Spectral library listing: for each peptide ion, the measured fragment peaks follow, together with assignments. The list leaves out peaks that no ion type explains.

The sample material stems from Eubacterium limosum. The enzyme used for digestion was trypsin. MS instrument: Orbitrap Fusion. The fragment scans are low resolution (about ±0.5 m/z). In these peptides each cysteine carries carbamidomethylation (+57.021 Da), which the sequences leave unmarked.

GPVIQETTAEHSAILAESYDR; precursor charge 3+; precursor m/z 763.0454
453.19  20 <y3>
540.34  28 <y4>
661.75  52 <b13^2+>
669.37  53 <y5>
718.12  70 <b14^2+>
731.30  44 <y13^2+>
740.37  64 <y6>
810.08  43 <b16^2+>
832.62  40 <y15^2+>
853.57  49 <y7>
854.48  23 <y7 iso1>
874.71  28 <b17^2+>
897.06  52 <y16^2+>
961.20  100 <y17^2+>
966.54  24 <y8>
1017.81  90 <y18^2+>
Assignment confidence: 99%

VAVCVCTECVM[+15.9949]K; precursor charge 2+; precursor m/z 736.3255
553.23  18 <y4>
601.80  20 <y9^2+>
651.41  76 <y10^2+>
682.34  48 <y5>
686.78  24 <y11^2+>
689.41  21 <b6>
727.31  100 <parent-H2O^2+>
783.28  19 <y6>
943.28  46 <y7>
1042.43  41 <y8>
1202.28  33 <y9>
1203.36  18 <y9 iso1>
Assignment confidence: 99%

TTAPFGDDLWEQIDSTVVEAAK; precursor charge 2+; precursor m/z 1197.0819
418.29  3 <y4>
517.24  4 <y5>
717.42  3 <y7>
804.41  6 <y8>
805.30  3 <b8>
900.29  4 <b9-H2O>
919.46  17 <y9>
920.47  5 <y9 iso1>
1032.52  7 <y10>
1033.49  5 <y10 iso1>
1060.68  100 <y19^2+>
1086.45  4 <b10-H2O>
1096.30  39 <y20^2+>
1104.42  4 <b10>
1160.60  10 <y11>
1161.56  5 <y11 iso1>
1289.60  17 <y12>
1290.59  11 <y12 iso1>
1361.49  3 <b12>
1456.58  4 <b13-H2O>
1474.64  5 <b13>
1475.66  18 <y13>
1476.63  12 <y13 iso1>
1588.73  5 <y14>
1589.71  9 <b14>
1590.67  4 <b14 iso1>
1703.83  6 <y15>
1704.79  4 <y15 iso1>
1875.72  4 <y17>
Assignment confidence: 99%

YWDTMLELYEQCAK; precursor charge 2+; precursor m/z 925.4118
378.12  21 <y3>
465.21  13 <b3>
489.20  13 <y4-NH3>
506.17  23 <y4>
635.26  79 <y5>
697.25  22 <b5>
798.28  100 <y6>
799.26  39 <y6 iso1>
810.32  32 <b6>
911.43  61 <y7>
912.42  36 <y7 iso1>
916.53  33 <parent-H2O^2+>
939.36  25 <b7>
1034.48  16 <b8-H2O>
1040.45  73 <y8>
1041.38  40 <y8 iso1>
1052.41  67 <b8>
1053.35  30 <b8 iso1>
1153.49  75 <y9>
1154.45  44 <y9 iso1>
1215.49  37 <b9>
1284.60  14 <y10>
1344.57  33 <b10>
1345.46  27 <b10 iso1>
1385.45  14 <y11>
1472.56  37 <b11>
1473.53  22 <b11 iso1>
1500.63  19 <y12>
Assignment confidence: 99%